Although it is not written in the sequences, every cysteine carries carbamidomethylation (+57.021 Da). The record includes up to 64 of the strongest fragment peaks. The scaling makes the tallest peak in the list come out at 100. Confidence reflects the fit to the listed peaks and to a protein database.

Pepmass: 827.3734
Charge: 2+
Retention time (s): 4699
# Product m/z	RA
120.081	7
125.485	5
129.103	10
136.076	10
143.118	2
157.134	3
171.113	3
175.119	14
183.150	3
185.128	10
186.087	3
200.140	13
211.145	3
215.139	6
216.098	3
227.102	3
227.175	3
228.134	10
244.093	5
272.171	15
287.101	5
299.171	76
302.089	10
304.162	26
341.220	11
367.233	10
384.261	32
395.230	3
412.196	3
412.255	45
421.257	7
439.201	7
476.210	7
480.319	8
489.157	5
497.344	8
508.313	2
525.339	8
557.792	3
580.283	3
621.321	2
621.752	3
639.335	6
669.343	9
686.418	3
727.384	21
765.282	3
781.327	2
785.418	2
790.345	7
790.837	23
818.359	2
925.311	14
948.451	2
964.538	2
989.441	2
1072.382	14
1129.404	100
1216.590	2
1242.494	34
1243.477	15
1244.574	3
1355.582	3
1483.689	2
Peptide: LANLIGFCCEGDER [99%]
Share of listed intensity explained: 67% | Cleavages seen: 10 of 13 | Measured neutral mass: 1652.732 Da
Identified fragments: 1129.40 y9 | 299.17 b3 | 412.26 b4 | 1242.49 y10 | 384.26 a4 | 304.16 y2 | 1072.38 y8 | 925.31 y7 | 175.12 y1 | 200.14 int NL-28 | 341.22 int NLI | 185.13 b2 | 228.13 int NL | 525.34 b5 | 497.34 a5 | 476.21 y4 | 120.08 F immonium | 171.11 int IG | 621.75 y10^2 | 157.13 a2 | 395.23 b4-17 | 186.09 int AN | 227.18 int LI | 765.28 y6 | 1355.58 y11 | 508.31 b5-17 | 818.36 precursor-18^2 | 143.12 int IG-28

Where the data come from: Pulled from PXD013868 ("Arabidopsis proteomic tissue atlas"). The sample was prepared from Arabidopsis thaliana. Tissues homogenized, trypsin digested; full proteome fractionated by hydrophilic strong anion exchange (24 fractions), phosphopeptides IMAC-enriched and basic RP fractionated; native SEC (Superose 6, 80 fractions); DDA on Q Exactive HF. Sample conditions: strain: Columbia-0; genotype: wild type. Digestion protease: trypsin. These are HCD spectra acquired on Q Exactive HF.